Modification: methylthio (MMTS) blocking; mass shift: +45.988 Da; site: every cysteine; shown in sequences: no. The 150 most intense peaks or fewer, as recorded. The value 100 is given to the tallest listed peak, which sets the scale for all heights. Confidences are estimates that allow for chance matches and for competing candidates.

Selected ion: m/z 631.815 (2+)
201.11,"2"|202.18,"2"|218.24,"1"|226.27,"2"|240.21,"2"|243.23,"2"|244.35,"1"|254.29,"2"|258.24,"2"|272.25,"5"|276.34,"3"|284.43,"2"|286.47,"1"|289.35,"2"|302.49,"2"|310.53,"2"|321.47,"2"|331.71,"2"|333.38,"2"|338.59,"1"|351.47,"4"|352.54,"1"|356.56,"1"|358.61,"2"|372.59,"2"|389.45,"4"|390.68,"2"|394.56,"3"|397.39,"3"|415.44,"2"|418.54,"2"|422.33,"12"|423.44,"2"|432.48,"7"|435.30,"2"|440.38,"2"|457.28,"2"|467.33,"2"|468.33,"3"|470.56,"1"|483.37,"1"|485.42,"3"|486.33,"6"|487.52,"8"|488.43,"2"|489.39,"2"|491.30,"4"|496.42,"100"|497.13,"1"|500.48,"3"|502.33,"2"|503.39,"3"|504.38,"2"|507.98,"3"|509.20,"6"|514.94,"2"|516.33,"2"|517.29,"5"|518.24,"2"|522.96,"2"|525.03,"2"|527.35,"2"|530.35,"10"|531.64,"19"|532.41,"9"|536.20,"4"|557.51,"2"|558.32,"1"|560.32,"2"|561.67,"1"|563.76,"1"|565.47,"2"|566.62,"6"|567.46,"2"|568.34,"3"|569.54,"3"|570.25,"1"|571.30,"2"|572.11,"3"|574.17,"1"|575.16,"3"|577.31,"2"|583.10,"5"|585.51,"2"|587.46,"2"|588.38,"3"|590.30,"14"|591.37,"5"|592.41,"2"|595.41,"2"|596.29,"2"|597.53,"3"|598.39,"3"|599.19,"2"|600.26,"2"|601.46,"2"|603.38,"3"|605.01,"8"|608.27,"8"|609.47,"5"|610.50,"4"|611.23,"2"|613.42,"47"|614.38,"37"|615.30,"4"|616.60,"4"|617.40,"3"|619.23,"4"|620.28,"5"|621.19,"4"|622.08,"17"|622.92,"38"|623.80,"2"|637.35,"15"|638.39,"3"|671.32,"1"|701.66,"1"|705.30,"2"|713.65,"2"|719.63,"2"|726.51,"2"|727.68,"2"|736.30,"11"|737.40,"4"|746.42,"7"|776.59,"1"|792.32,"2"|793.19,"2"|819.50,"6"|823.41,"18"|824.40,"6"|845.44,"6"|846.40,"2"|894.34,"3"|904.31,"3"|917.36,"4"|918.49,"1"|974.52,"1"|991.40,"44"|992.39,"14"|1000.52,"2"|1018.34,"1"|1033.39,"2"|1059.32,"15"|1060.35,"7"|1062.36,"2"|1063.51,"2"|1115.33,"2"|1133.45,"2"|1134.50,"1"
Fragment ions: y5 = 536.20, y6 +T = 637.35, y7 +V = 736.30, y8 +S = 823.41, y9 +A = 894.34, y10 +P = 991.40, y10++ = 496.42, y11++ +A = 531.64, b6 = 527.35, y6-H2O = 619.23, y6-NH3 = 620.28, b5-H2O = 422.33, b6-H2O = 509.20, b7-H2O = 608.27, prec-H2O++ = 622.92, b5-H2O 13C = 423.44, y6 13C = 638.39, y7 13C = 737.40, y8 13C = 824.40, y10 13C = 992.39
Interpretation: EAAPASVTTNSSK
Conf.: firm
Modifications: none
Elemental formula: C51H87N15O22
Theoretical neutral mass: 1261.6150 Da
Share of listed intensity explained: 41%
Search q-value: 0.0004
Organism: Bemisia tabaci
Precursor neutral mass: 1261.615 Da
Residues the ladder does not order: E1-A2, T9-K13

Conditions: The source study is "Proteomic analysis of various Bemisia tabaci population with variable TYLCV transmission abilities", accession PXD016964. Organism: Bemisia tabaci. Sample conditions: material: whole adult insects; medium: cotton seedlings. Proteins were subjected to digestion with trypsin. The experiment used LTQ Orbitrap Velos as its mass spectrometer. MS2 resolution: low (0.5 m/z tolerance).